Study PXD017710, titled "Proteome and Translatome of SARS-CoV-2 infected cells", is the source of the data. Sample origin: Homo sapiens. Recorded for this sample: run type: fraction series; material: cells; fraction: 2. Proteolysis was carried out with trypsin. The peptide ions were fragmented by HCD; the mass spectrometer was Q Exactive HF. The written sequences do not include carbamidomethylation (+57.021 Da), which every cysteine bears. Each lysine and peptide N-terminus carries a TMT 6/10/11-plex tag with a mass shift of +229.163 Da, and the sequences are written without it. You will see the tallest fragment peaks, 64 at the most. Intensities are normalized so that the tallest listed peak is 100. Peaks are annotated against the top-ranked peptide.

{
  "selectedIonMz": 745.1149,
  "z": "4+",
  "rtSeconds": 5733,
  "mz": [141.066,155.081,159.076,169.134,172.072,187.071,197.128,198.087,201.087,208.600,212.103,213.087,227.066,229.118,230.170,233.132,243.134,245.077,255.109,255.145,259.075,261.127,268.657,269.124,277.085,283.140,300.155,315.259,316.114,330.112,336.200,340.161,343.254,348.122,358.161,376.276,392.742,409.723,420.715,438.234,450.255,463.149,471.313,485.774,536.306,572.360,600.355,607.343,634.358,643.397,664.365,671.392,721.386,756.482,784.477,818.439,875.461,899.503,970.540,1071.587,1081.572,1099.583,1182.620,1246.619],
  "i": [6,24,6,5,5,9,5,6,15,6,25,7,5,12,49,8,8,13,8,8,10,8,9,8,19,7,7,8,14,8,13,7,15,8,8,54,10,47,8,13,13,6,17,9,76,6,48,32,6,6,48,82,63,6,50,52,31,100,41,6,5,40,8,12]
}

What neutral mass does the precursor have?
With 1.00728 as the proton mass, (m/z − 1.00728) × 4 = 2976.430 Da.

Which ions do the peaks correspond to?
  155.08 int GP
  159.08 int DA-CO
  172.07 int GGG
  187.07 int DA
  201.09 int EA
  212.10 int GPG
  227.07 int ED-H2O
  229.12 int LD
  230.17 whole tag
  233.13 int M[Oxidation]L-CO
  243.13 int LE
  245.08 int ED
  259.08 int EM[Oxidation]-H2O
  261.13 int M[Oxidation]L
  268.66 y2++
  269.12 int GPGG
  277.09 int EM[Oxidation]
  283.14 int GAGP
  300.16 int ALD
  315.26 a1
  316.11 int DAE
  330.11 int AEM[Oxidation]-H2O
  343.25 b1
  348.12 int AEM[Oxidation]
  358.16 int LED
  376.28 y1
  409.72 y6++
  438.23 y7++
  463.15 int DAEM[Oxidation]
  471.31 b2
  536.31 y2
  572.36 a3
  600.36 b3
  607.34 y3
  643.40 a4
  664.37 y4
  671.39 b4
  721.39 y5
  756.48 a5
  784.48 b5
  818.44 y6
  875.46 y7
  899.50 b6
  970.54 b7
  1071.59 a8
  1081.57 b8-H2O
  1099.58 b8
  1182.62 b9-CH4SO
  1246.62 b9

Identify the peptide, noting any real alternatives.
LQEALDAEM[Oxidation]LEDEAGGGGAGPGGACK (99%)

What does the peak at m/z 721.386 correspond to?
m/z 721.386 represents y5, namely the last 5 residues (GGACK), charge 1+.

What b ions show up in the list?
b1, b2, b3, b4, b5, b6, b7, b8 and b9.